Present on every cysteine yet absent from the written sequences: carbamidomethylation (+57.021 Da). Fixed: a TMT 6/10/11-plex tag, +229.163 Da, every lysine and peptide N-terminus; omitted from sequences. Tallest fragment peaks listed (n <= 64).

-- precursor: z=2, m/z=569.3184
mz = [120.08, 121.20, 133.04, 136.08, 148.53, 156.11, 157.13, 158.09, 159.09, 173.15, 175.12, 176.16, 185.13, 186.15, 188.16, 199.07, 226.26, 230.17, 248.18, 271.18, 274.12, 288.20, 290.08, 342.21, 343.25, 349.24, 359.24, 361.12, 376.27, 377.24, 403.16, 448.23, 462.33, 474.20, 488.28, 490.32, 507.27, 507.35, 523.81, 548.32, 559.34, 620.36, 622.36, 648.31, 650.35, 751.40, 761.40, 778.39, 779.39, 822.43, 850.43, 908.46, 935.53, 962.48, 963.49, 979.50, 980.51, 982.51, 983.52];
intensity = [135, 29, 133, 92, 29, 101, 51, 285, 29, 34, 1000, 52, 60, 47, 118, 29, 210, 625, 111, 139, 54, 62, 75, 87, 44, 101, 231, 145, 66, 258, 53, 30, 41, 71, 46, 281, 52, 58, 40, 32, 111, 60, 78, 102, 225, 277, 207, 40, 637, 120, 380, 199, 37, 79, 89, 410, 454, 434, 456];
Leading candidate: FLCEALR
Certainty: 99%
Formula: C48[13C]4H85N12[15N]O13S | Mass error: +0.7 ppm | Intensity explained: 63% | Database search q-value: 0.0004 | Observed mass: 1136.622 Da
Peak assignments: [(175.12, "y1"), (779.39, "b4"), (230.17, "intact tag"), (850.43, "b5"), (158.09, "y1-NH3"), (490.32, "b2"), (751.40, "a4"), (377.24, "b1"), (359.24, "y3"), (650.35, "b3"), (761.40, "y6"), (361.12, "CEA internal"), (271.18, "y2-NH3"), (120.08, "F immonium"), (133.04, "C(cam) immonium"), (822.43, "a5"), (648.31, "y5"), (349.24, "a1"), (342.21, "y3-NH3"), (622.36, "a3"), (290.08, "CE internal"), (474.20, "LCEA internal"), (288.20, "y2"), (185.13, "AL internal"), (274.12, "LC internal"), (403.16, "LCE internal"), (157.13, "AL-CO internal"), (488.28, "y4"), (462.33, "a2"), (159.09, "y1-NH3 M+1")]

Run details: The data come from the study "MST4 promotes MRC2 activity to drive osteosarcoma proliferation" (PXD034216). Species sampled: Homo sapiens. Proteolysis was carried out with trypsin. How were the spectra acquired? On Orbitrap Fusion, using HCD.